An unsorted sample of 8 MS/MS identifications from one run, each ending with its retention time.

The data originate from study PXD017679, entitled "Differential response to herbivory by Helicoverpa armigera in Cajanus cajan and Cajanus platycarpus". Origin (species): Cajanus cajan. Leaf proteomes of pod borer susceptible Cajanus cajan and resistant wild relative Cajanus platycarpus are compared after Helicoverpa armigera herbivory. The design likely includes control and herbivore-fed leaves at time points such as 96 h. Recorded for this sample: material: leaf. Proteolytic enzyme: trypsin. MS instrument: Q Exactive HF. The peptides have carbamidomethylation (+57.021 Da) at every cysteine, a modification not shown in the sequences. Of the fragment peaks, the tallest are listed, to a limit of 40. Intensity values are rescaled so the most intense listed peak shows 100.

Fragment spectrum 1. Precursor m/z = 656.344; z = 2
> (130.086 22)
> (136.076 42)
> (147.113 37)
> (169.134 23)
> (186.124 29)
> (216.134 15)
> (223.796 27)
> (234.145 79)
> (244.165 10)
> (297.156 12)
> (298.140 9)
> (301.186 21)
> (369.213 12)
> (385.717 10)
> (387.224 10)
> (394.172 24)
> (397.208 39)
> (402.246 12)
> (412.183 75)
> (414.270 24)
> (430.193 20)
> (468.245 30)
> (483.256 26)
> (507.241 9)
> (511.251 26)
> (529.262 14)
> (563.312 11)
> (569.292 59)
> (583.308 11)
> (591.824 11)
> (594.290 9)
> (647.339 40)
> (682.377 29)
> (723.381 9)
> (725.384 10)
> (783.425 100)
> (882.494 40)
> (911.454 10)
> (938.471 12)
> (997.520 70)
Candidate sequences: {"EGKDVTITAYSK": "99%"}
Peak labels:
* 147.113 = y(1)
* 234.145 = y(2)
* 397.208 = y(3)
* 468.245 = y(4)
* 569.292 = y(5)
* 682.377 = y(6)
* 783.425 = y(7)
* 882.494 = y(8)
* 997.520 = y(9)
* 563.312 = y(10)^2
* 591.824 = y(11)^2
* 430.193 = b(4)
* 529.262 = b(5)
* 130.086 = y(1)-NH3
* 216.134 = y(2)-H2O
* 583.308 = y(11)-NH3^2
* 297.156 = b(3)-H2O
* 298.140 = b(3)-NH3
* 412.183 = b(4)-H2O
* 511.251 = b(5)-H2O
* 725.384 = b(7)-H2O
* 647.339 = parent-H2O^2
* 186.124 = GK internal
* 387.224 = TITA internal
* 136.076 = immonium Y
Eluted at 36.1 min

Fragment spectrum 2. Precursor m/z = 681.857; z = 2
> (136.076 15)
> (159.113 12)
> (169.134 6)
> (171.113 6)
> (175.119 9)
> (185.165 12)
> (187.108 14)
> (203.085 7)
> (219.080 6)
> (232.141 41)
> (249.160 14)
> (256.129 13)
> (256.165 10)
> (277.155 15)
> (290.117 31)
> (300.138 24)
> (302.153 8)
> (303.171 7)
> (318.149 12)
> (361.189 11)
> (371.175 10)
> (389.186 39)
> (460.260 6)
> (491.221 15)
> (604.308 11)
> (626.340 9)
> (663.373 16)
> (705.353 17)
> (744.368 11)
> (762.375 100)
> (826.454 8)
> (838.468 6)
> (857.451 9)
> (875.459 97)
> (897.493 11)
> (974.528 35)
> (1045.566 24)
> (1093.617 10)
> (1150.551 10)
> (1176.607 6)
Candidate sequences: {"VSMAVIGTISGDGR": "99%"}
Peak labels:
* 175.119 = y(1)
* 232.141 = y(2)
* 491.221 = y(5)
* 604.308 = y(6)
* 705.353 = y(7)
* 762.375 = y(8)
* 875.459 = y(9)
* 974.528 = y(10)
* 1045.566 = y(11)
* 1176.607 = y(12)
* 187.108 = b(2)
* 318.149 = b(3)
* 389.186 = b(4)
* 744.368 = y(8)-H2O
* 857.451 = y(9)-H2O
* 300.138 = b(3)-H2O
* 371.175 = b(4)-H2O
* 159.113 = a(2)
* 361.189 = a(4)
* 171.113 = AV internal
* 203.085 = MA internal
* 219.080 = SM internal
* 290.117 = SMA internal
* 302.153 = MAV internal
Another precursor seems to contribute: VPDKADLVIPVATVSGVHAR/3 at m/z 682.06, with y(6) 626.340, y(8) 826.454, b(8) 838.468, y(9) 897.493, y(11) 1093.617
Eluted at 71.0 min

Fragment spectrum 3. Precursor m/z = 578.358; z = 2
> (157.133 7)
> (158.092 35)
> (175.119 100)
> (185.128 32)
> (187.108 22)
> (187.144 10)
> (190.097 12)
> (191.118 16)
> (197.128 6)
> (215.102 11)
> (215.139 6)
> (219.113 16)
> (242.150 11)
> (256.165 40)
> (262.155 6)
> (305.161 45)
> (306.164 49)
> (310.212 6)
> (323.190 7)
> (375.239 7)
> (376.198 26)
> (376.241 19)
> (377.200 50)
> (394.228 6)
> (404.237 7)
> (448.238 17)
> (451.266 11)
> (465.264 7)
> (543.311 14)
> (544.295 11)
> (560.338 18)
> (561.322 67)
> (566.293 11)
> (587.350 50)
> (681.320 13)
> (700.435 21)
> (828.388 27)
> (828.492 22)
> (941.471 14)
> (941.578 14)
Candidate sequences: {"LTLQLPLTTR": "99%"}
Peak labels:
* 175.119 = y(1)
* 587.350 = y(5)
* 700.435 = y(6)
* 828.492 = y(7)
* 941.578 = y(8)
* 215.139 = b(2)
* 158.092 = y(1)-NH3
* 197.128 = b(2)-H2O
* 310.212 = b(3)-H2O
* 187.144 = a(2)
Another precursor seems to contribute: DVIFDDYLR/2 at m/z 578.29, with b(2) 215.102, y(3) 451.266, y(4) 566.293, y(5) 681.320, y(6) 828.388, y(7) 941.471
Eluted at 84.5 min

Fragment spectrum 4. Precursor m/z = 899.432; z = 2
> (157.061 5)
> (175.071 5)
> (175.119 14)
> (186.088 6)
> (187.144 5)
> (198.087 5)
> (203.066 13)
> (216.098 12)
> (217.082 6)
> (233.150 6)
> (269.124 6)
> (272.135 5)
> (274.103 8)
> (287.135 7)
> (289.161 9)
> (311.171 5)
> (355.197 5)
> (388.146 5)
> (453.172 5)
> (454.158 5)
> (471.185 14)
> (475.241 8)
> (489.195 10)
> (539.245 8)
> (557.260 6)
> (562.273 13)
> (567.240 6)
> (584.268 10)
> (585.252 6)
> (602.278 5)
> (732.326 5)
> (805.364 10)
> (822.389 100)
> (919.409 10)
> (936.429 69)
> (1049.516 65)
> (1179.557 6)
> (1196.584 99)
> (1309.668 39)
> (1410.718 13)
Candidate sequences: {"SDANTLFLNPYSWNR": "99%"}
Peak labels:
* 175.119 = y(1)
* 289.161 = y(2)
* 475.241 = y(3)
* 562.273 = y(4)
* 822.389 = y(6)
* 936.429 = y(7)
* 1049.516 = y(8)
* 1196.584 = y(9)
* 1309.668 = y(10)
* 1410.718 = y(11)
* 203.066 = b(2)
* 274.103 = b(3)
* 388.146 = b(4)
* 489.195 = b(5)
* 602.278 = b(6)
* 272.135 = y(2)-NH3
* 805.364 = y(6)-NH3
* 919.409 = y(7)-NH3
* 1179.557 = y(9)-NH3
* 471.185 = b(5)-H2O
* 584.268 = b(6)-H2O
* 585.252 = b(6)-NH3
* 732.326 = b(7)-NH3
* 175.071 = a(2)
* 186.088 = AN internal
* 198.087 = NT-H2O internal
* 216.098 = NT internal
* 269.124 = ANT-H2O internal
* 287.135 = ANT internal
Eluted at 93.6 min

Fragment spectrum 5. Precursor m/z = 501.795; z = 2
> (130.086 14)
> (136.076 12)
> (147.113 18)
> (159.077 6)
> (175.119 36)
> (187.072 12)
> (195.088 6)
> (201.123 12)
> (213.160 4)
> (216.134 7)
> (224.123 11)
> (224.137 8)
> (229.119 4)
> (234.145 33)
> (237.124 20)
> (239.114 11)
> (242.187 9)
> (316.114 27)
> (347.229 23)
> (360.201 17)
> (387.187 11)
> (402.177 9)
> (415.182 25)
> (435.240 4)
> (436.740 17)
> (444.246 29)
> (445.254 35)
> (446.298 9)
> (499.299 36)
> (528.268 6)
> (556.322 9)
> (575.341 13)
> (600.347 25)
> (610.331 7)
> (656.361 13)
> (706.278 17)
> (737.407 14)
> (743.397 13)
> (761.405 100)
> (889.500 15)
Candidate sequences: {"LKGEEVLSK": "99%"}
Peak labels:
* 147.113 = y(1)
* 234.145 = y(2)
* 347.229 = y(3)
* 446.298 = y(4)
* 575.341 = y(5)
* 761.405 = y(7)
* 889.500 = y(8)
* 445.254 = y(8)^2
* 242.187 = b(2)
* 656.361 = b(6)
* 130.086 = y(1)-NH3
* 216.134 = y(2)-H2O
* 743.397 = y(7)-H2O
* 436.740 = y(8)-NH3^2
* 159.077 = GE-CO internal
* 187.072 = GE internal
* 201.123 = LS internal
* 213.160 = VL internal
* 229.119 = EV internal
* 316.114 = GEE internal
* 415.182 = GEEV internal
Eluted at 30.6 min

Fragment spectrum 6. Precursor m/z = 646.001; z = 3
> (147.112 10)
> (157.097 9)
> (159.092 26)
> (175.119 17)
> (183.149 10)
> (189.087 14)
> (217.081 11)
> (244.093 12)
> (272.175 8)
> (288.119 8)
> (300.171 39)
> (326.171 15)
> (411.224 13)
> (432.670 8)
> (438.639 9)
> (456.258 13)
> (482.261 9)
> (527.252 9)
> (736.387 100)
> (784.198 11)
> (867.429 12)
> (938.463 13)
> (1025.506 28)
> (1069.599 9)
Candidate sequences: {"GVIWLDQVSAMPLDTYK": "99%"}
Peak labels:
* 147.112 = y(1)
* 411.224 = y(3)
* 736.387 = y(6)
* 867.429 = y(7)
* 938.463 = y(8)
* 1025.506 = y(9)
* 157.097 = b(2)
* 456.258 = b(4)
* 189.087 = DT-CO internal
* 217.081 = DT internal
* 244.093 = DQ internal
* 272.175 = IW-CO internal
* 300.171 = IW internal
* 326.171 = PLD internal
* 159.092 = immonium W
Eluted at 105.4 min

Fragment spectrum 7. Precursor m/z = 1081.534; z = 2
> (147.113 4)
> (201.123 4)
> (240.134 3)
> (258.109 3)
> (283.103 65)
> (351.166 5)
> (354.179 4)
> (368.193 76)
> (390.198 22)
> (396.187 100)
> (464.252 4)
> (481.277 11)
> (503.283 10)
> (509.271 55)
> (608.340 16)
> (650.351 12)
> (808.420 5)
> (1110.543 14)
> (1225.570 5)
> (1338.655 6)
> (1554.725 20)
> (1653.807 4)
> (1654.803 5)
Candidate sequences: {"[Gln->pyro-Glu]-QGNLLVTDLDSTNGTFINEK": "99%"}
Peak labels:
* 147.113 = y(1)
* 390.198 = y(3)
* 503.283 = y(4)
* 650.351 = y(5)
* 808.420 = y(7)
* 1110.543 = y(10)
* 1225.570 = y(11)
* 1338.655 = y(12)
* 1554.725 = y(14)
* 1653.807 = y(15)
* 283.103 = b(3)
* 396.187 = b(4)
* 509.271 = b(5)
* 608.340 = b(6)
* 368.193 = a(4)
* 481.277 = a(5)
* 201.123 = VT internal
* 1654.803 = y(15) M+1
Eluted at 99.2 min

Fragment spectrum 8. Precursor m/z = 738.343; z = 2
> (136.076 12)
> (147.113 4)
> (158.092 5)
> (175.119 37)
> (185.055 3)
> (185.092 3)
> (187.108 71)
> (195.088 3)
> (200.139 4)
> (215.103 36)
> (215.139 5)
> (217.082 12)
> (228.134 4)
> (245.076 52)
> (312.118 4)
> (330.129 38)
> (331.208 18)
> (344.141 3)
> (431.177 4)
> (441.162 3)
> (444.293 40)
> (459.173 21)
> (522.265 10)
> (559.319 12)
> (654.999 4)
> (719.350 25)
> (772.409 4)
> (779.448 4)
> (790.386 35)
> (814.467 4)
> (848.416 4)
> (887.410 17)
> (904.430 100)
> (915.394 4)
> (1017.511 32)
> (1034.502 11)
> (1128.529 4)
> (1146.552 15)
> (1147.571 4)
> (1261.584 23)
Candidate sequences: {"DVDEINACDIGVR": "99%"}
Peak labels:
* 175.119 = y(1)
* 331.208 = y(3)
* 444.293 = y(4)
* 559.319 = y(5)
* 719.350 = y(6)
* 790.386 = y(7)
* 904.430 = y(8)
* 1017.511 = y(9)
* 1146.552 = y(10)
* 1261.584 = y(11)
* 215.103 = b(2)
* 330.129 = b(3)
* 459.173 = b(4)
* 158.092 = y(1)-NH3
* 887.410 = y(8)-NH3
* 312.118 = b(3)-H2O
* 441.162 = b(4)-H2O
* 187.108 = a(2)
* 431.177 = a(4)
* 200.139 = IN-CO internal
* 217.082 = DE-CO internal
* 228.134 = IN internal
* 245.076 = DE internal
Eluted at 63.5 min